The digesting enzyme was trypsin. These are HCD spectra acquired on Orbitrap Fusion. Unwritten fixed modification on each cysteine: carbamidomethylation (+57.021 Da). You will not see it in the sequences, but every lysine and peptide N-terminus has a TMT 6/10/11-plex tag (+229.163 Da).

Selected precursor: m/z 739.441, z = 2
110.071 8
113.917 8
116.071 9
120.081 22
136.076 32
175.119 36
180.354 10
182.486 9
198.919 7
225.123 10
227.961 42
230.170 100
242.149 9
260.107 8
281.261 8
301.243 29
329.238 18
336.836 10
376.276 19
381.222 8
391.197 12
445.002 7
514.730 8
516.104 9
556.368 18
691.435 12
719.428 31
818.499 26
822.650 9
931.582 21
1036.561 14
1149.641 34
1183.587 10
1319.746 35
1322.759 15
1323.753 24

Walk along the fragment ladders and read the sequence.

With a charge of 2+, the precursor at m/z 739.441 amounts to 1476.867 Da as a neutral molecule.

y series, read from the C-terminus, starting from water plus a proton (19.018):
y1 175.119: +156.101 = R
y ion 1036.561: +861.442 = a gap of unknown composition
y ion 1149.641: +113.080 = L/I
Remaining mass between the last y ion and MH+: 328.23 = V with the terminal +229.16

b series, read from the N-terminus, beginning at a proton (1.007):
b1 329.238: +328.231 = V with the terminal +229.16
b3 556.368: +227.130 = a gap, perhaps A + R, or L/I + N, or Q + V
b4 719.428: +163.060 = Y
b5 818.499: +99.071 = V
b6 931.582: +113.083 = L/I

Between the cleavages of b 556.368 and y 1036.561, by the precursor mass: 114.05 = N
Between the cleavages of b 931.582 and y 175.119, by the precursor mass: 372.18 = a gap of unknown composition

Putting the steps together: VLNYVL[gap 372.18]R. This is not a full sequence. I and L are not distinguished.

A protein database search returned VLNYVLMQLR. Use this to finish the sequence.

The gap of 372.18 is MQL, calculated 372.183.
Total: 1476.869 Da calculated, 1476.867 Da from the precursor.

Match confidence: firm, 99%
Peak assignments: imm(Y) 136.08 | y1 175.12 | tag ion 230.17 | a1 301.24 | b1 329.24 | int(LNY) 391.20 | b3 556.37 | a4 691.44 | b4 719.43 | b5 818.50 | b6 931.58 | y8 1036.56 | y9 1149.64